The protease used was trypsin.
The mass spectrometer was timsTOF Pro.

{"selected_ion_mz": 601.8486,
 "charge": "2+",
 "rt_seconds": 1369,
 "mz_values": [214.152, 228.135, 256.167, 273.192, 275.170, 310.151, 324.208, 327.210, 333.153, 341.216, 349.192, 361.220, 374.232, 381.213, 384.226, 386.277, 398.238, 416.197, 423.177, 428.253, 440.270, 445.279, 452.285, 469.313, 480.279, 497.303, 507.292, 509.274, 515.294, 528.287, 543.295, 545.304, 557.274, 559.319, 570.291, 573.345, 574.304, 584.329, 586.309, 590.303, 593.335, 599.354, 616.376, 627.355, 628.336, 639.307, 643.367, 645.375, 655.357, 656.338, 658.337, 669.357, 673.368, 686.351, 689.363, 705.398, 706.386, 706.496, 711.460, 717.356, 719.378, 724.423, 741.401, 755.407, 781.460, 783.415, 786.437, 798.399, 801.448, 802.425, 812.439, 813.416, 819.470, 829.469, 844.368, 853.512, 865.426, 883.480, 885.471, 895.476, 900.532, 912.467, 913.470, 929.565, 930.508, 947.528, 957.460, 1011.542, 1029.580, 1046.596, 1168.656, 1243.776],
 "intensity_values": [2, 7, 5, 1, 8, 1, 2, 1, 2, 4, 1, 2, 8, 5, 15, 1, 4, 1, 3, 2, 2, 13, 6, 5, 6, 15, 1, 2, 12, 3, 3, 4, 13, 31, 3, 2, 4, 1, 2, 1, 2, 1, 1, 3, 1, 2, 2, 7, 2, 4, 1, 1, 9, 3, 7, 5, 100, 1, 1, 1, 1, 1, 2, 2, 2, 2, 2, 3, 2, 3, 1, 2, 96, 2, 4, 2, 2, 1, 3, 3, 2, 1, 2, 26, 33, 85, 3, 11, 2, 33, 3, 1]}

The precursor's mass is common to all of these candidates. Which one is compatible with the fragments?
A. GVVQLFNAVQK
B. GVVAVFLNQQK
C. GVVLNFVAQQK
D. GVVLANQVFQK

A.

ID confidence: very strong
Labelled peaks:
internal VQ 228.135
b3 256.167
y2 275.170
internal FNA 333.153
internal VQL 341.216
b4 384.226
y4-17 428.253
y4 445.279
a5 469.313
b5-17 480.279
b5 497.303
y9-17^2 515.294
y5 559.319
y10^2 573.345
prec-17^2 593.335
b6-17 627.355
y6-17 689.363
y6 706.386
b7-17 741.401
b8-17 812.439
y7 819.470
b8 829.469
y8-17 930.508
y8 947.528
y9-17 1029.580
y9 1046.596